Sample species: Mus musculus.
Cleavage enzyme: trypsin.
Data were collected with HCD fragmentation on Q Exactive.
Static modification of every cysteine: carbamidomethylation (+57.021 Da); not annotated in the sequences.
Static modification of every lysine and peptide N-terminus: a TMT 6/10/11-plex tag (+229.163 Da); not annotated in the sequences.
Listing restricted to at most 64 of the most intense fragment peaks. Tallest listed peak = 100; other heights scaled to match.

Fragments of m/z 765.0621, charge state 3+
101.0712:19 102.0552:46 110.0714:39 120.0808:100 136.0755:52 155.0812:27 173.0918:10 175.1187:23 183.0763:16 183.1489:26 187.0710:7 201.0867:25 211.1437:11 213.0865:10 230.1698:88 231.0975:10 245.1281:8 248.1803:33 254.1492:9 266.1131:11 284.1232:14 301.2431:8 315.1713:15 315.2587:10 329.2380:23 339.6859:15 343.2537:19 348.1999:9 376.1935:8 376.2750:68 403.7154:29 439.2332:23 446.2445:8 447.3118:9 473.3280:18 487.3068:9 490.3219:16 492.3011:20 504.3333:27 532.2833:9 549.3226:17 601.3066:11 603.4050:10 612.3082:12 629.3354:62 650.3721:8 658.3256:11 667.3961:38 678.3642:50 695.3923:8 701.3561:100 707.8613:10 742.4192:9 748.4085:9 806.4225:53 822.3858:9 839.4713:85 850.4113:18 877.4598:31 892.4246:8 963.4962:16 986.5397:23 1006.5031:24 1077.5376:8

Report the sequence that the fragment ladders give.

The precursor at m/z 765.0621 with charge 3+ has a neutral mass of 2292.164 Da.

We read the y series from the C-terminus, starting from water plus a proton (19.018):
y1 175.1187: +156.1009 = R
y3 376.1935: +201.0748 = perhaps N + S (order unknown)
y? 532.2833: +156.0898 = perhaps R, or G + V (order unknown)
y? 629.3354: +97.0521 = P
y? 742.4192: +113.0838 = L/I
y? 839.4713: +97.0521 = P
y? 986.5397: +147.0684 = F
How far from the last y ion to MH+? 1306.63 = a stretch of undetermined residues

b ions: N-terminus first, starting mass one proton (1.007):
b1 329.2380: +328.2307 = V with the terminal +229.16
b2 492.3011: +163.0631 = Y
b3 549.3226: +57.0215 = G
b4 678.3642: +129.0416 = E
b5 806.4225: +128.0583 = Q
b6 877.4598: +71.0373 = A
b7 1006.5031: +129.0433 = E
b8 1077.5376: +71.0345 = A

Between the cleavages of b 1077.5376 and y 986.5397, by the precursor mass: 230.10 = perhaps E + T, or M + V (order unknown)

Sequence with mass gaps: VYGEQAEA[gap 230.10]FPLP[gap 156.0898][gap 201.0748]R. Mass does not tell L from I, so L stands for either.

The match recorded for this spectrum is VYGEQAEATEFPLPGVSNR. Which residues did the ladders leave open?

TE accounts for the 230.10 gap (calc. 230.090).
GV accounts for the 156.0898 gap (calc. 156.090).
SN accounts for the 201.0748 gap (calc. 201.075).
The whole peptide comes to 2292.159 Da, against 2292.164 measured.

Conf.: high, 99%
Ion assignments: y1 175.1187; y3 376.1935; y5 532.2833; y6 629.3354; y6++ 315.1713; y7 742.4192; y8 839.4713; y9 986.5397; b1 329.2380; b2 492.3011; b3 549.3226; b4 678.3642; b5 806.4225; b6 877.4598; b7 1006.5031; b8 1077.5376; y6-NH3 612.3082; y17-H2O++ 892.4246; a1 301.2431; a4 650.3721; int(PG) 155.0812; int(AT) 173.0918; int(AE-H2O) 183.0763; int(PL-CO) 183.1489; int(GE) 187.0710; int(AE) 201.0867; int(PL) 211.1437; int(TE-H2O) 213.0865; int(TE) 231.0975; int(FP) 245.1281; int(PGV) 254.1492; Imm-Q 101.0712; Imm-E 102.0552; Imm-F 120.0808; Imm-Y 136.0755; intact tag 230.1698